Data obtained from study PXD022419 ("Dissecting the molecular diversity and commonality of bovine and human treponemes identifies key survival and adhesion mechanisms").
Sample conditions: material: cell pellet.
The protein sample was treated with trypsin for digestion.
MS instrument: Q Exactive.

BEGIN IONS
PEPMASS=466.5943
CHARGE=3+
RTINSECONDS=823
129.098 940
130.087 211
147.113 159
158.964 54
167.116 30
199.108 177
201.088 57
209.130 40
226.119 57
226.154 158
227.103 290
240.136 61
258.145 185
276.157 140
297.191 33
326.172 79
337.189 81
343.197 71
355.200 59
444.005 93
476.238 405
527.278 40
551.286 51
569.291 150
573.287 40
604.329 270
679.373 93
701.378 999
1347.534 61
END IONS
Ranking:
- KPEVKDPKAEEK (confidence 98%)
Formula: C61H104N16O21; Monoisotopic mass: 1396.7562 Da; Neutral mass: 1396.761 Da
Peak labels: y1-NH3 at 130.087 | y1 at 147.113 | internal PE-CO at 199.108 | internal AE at 201.088 | b2-NH3 at 209.130 | b2 at 226.154 | internal PE at 227.103 | y2-H2O at 258.145 | y2 at 276.157 | internal PKA at 297.191 | internal PEV at 326.172 | b3-H2O at 337.189 | internal VKD at 343.197 | b3 at 355.200 | y4 at 476.238 | internal PEVKD at 569.291 | y5 at 604.329 | b6-H2O at 679.373 | y6 at 701.378